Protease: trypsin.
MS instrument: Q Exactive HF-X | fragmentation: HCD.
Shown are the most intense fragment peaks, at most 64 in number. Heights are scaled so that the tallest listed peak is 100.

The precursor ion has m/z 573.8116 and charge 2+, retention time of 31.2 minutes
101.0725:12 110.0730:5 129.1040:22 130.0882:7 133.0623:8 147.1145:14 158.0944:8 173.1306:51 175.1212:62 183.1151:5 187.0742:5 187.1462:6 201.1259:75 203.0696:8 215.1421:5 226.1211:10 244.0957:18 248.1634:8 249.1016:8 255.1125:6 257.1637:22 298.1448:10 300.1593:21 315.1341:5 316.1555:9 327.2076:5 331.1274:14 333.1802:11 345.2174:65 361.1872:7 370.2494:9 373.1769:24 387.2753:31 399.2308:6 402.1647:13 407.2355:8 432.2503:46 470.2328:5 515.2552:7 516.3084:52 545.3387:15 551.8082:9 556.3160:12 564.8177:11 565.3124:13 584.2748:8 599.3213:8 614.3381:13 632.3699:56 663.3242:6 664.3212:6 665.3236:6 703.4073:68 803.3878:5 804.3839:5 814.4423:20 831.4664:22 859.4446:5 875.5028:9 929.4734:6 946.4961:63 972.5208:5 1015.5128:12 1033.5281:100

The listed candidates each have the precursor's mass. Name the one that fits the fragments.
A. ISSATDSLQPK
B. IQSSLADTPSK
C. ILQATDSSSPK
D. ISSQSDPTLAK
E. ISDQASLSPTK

Candidate E.

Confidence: 99%
Marked peaks: Imm-Q at 101.0725, y(1)-H2O at 129.1040, y(1)-NH3 at 130.0882, y(1) at 147.1145, a(2) at 173.1306, b(2)-H2O at 183.1151, b(2) at 201.1259, internal SD at 203.0696, internal DQ at 244.0957, y(2) at 248.1634, b(3)-H2O at 298.1448, internal DQA at 315.1341, b(3) at 316.1555, y(3)-H2O at 327.2076, internal SDQ at 331.1274, y(3) at 345.2174, internal LSPT at 399.2308, internal SDQA at 402.1647, y(8)-H2O++ at 407.2355, y(4) at 432.2503, b(5) at 515.2552, y(5) at 545.3387, b(6)-H2O at 584.2748, y(6) at 632.3699, y(7) at 703.4073, y(8)-NH3 at 814.4423, y(8) at 831.4664, y(9)-NH3 at 929.4734, y(9) at 946.4961, y(10)-H2O at 1015.5128, y(10) at 1033.5281